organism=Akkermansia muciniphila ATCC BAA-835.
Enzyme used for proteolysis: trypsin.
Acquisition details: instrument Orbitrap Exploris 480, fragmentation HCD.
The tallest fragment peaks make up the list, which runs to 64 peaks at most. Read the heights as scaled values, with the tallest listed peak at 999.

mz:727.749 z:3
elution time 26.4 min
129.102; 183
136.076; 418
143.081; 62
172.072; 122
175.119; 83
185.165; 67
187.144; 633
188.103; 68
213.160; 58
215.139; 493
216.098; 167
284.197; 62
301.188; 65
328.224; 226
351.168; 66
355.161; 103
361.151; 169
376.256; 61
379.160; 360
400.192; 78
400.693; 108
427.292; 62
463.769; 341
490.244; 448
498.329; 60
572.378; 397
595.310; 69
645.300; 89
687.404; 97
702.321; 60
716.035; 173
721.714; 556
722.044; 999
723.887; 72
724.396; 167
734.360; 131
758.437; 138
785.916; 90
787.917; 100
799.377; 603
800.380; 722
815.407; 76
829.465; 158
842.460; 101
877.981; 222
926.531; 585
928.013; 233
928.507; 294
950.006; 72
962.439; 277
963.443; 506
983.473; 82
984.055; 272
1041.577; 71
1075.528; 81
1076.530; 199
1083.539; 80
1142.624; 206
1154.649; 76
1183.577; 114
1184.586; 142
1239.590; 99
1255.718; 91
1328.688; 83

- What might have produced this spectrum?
  TIIVAINKC(+71.04)DLPAADPVKTK
Assignment confidence: strong

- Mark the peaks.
  y1-H2O 129.102
a2 187.144
b2 215.139
internal-IVA 284.197
b3 328.224
internal-PAAD 355.161
y3 376.256
b4 427.292
y9(2+) 463.769
b5 498.329
y5 572.378
y6 687.404
y7 758.437
y14(2+) 785.916
y15(2+) 842.460
y16(2+) 877.981
y9 926.531
y18(2+) 984.055
b10 1142.624
y11 1154.649
b11 1255.718
y12 1328.688